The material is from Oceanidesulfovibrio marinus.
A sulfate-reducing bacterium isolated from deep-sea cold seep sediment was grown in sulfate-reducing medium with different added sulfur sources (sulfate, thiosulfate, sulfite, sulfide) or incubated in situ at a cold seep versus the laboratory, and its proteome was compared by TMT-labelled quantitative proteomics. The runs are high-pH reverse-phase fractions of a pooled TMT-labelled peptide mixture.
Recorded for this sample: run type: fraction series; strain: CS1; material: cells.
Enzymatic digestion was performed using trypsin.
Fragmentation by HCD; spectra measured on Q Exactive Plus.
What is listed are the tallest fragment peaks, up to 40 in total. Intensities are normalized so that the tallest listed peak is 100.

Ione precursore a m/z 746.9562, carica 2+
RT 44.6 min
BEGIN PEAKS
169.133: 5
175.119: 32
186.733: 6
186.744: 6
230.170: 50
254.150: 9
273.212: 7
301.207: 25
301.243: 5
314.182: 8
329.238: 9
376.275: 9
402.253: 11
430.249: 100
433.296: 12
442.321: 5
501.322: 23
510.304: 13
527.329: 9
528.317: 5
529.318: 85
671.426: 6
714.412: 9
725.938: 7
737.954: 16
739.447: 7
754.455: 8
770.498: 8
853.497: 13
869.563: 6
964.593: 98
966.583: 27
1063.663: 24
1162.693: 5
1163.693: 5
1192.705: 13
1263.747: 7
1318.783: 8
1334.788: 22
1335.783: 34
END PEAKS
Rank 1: [TMT6plex]-AEVPLGGLPVGVR
Certainty: 99%
Modifications: a TMT 6/10/11-plex tag on the N-terminus
Formula: C65[13C]4H118N17[15N]O18
Share of listed intensity explained: 79%
Protein's organism: Oceanidesulfovibrio marinus
Precursor neutral mass: 1491.898 Da
Order taken from the database: P4-L5, P9-V10, G11-V12
Explained peaks:
BEGIN PEAKS
169.133: 5 (?)
175.119: 32 (y1+)
186.733: 6 (?)
186.744: 6 (?)
230.170: 50 (intact tag)
254.150: 9 (int PVG)
273.212: 7 (a1+)
301.207: 25 (b1+)
301.243: 5 (?)
314.182: 8 (y3-NH3+)
329.238: 9 (?)
376.275: 9 (?)
402.253: 11 (a2+)
430.249: 100 (b2+)
433.296: 12 (?)
442.321: 5 (?)
501.322: 23 (a3+)
510.304: 13 (y5-NH3+)
527.329: 9 (y5+)
528.317: 5 (?)
529.318: 85 (b3+)
671.426: 6 (?)
714.412: 9 (?)
725.938: 7 (?)
737.954: 16 (precursor-H2O++)
739.447: 7 (b5+)
754.455: 8 (y8+)
770.498: 8 (?)
853.497: 13 (b7+)
869.563: 6 (?)
964.593: 98 (y10+)
966.583: 27 (b8+)
1063.663: 24 (y11+)
1162.693: 5 (b10+)
1163.693: 5 (b10+ M+1)
1192.705: 13 (y12+)
1263.747: 7 (?)
1318.783: 8 (b12+)
1334.788: 22 (?)
1335.783: 34 (?)
END PEAKS